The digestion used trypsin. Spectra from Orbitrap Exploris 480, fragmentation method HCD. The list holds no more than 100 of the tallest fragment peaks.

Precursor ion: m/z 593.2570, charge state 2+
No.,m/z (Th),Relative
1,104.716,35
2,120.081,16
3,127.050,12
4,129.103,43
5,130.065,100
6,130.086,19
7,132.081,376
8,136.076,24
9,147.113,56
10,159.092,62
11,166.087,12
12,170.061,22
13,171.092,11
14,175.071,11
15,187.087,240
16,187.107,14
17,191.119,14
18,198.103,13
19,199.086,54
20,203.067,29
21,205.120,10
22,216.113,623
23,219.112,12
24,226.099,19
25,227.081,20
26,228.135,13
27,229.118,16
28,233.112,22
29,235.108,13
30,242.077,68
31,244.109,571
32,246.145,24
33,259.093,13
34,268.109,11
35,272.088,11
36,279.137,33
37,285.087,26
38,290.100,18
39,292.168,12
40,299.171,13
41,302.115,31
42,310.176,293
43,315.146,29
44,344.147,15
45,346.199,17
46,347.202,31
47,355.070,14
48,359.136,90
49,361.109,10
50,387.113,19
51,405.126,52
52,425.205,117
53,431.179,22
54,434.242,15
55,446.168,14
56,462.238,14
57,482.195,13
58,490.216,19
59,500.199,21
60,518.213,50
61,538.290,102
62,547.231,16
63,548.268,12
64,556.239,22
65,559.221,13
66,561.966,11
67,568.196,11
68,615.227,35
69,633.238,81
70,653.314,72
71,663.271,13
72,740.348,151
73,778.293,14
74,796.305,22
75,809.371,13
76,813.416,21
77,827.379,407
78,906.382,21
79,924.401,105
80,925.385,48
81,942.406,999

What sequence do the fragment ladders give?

The neutral mass of the precursor (m/z 593.2570, 2+) is 1184.499 Da.

Reading the y ions from the C-terminus, with water plus a proton (19.018) as the start:
y1 147.113: +128.095 = K
y2 310.176: +163.063 = Y
y3 425.205: +115.029 = D
y4 538.290: +113.085 = L/I
y5 653.314: +115.024 = D
y6 740.348: +87.034 = S
y7 827.379: +87.031 = S
y8 942.406: +115.027 = D
Delta (MH+ - last y): 243.10 = a gap that fits D + Q, or E + N, or G + W (order open)

The b ions, taken from the N-terminus, build up from a proton (1.007):
b2 244.109: +243.102 = a gap that fits D + Q, or E + N, or G + W (order open)
b3 359.136: +115.027 = D
b4 446.168: +87.032 = S

So far the sequence reads <243.102>DSSDLDYK, with masses in place of the unread parts. Mass does not tell L from I, so L stands for either.

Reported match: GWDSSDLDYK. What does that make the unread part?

- GW: calculated 243.101, observed 243.102
Calculated mass 1184.499 Da; observed 1184.499 Da.

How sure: confident
Marked peaks:
129.103 y1-H2O
130.086 y1-NH3
136.076 Y immonium
147.113 y1
159.092 W immonium
175.071 int SS
203.067 int DS
216.113 a2
226.099 b2-H2O
229.118 int DL
244.109 b2
272.088 int DSS-H2O
290.100 int DSS
292.168 y2-H2O
302.115 int WD
310.176 y2
344.147 int DLD
359.136 b3
405.126 int DSSD
425.205 y3
431.179 int SDLD
446.168 b4
538.290 y4
556.239 y9-NH3++
653.314 y5
740.348 y6
809.371 y7-H2O
827.379 y7
924.401 y8-H2O
925.385 y8-NH3
942.406 y8